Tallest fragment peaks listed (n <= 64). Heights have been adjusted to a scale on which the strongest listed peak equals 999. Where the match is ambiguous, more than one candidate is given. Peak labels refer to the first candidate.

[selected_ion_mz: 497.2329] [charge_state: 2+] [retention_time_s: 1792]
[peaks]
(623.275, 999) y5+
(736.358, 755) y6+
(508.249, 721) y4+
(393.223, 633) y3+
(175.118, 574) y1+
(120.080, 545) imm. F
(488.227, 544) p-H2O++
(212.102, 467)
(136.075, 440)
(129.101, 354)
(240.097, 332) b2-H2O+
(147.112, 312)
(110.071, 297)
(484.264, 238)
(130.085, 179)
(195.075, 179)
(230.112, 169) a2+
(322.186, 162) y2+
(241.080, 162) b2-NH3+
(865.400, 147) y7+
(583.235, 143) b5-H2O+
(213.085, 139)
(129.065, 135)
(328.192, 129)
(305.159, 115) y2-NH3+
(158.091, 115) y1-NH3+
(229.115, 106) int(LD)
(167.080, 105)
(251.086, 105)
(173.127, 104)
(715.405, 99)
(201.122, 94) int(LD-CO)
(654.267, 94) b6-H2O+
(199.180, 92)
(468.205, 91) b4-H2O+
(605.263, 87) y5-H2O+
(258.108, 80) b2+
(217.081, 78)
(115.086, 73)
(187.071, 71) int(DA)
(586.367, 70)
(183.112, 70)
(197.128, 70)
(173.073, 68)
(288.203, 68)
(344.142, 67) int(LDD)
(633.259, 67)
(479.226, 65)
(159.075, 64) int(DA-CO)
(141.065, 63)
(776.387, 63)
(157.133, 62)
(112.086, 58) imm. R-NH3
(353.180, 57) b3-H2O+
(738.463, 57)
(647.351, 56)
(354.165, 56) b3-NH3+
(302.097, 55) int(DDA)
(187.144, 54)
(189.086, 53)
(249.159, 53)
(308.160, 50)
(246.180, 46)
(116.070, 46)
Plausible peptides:
1) QELDDAFR (prob. 0.99)
Mods: none; Theoretical neutral mass: 992.4563 Da; Bond coverage: 7 of 7; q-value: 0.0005; Source protein: Serine/threonine-protein kinase MRCK alpha (CDC42BPA, Q5VT25); Residues: 521-528; Precursor neutral mass: 992.451 Da; Order taken from the database: none

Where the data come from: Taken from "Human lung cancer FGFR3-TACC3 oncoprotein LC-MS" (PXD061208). Material from Homo sapiens was analysed. RIPA lysis, anti-FLAG M2 bead immunoprecipitation, FASP trypsin digestion; nanoLC (C18, 60 min gradient) on Orbitrap Exploris 480 with FAIMS (-40/-60 V), DDA HCD, label-free. Recorded for this sample: strain: A549; material: cell lysate immunoprecipitate; genotype: FGFR3 overexpression; extract: anti-FLAG immunoprecipitation. The protein sample was treated with trypsin for digestion. The fragmentation method was HCD, and the measurements were made on Orbitrap Exploris 480.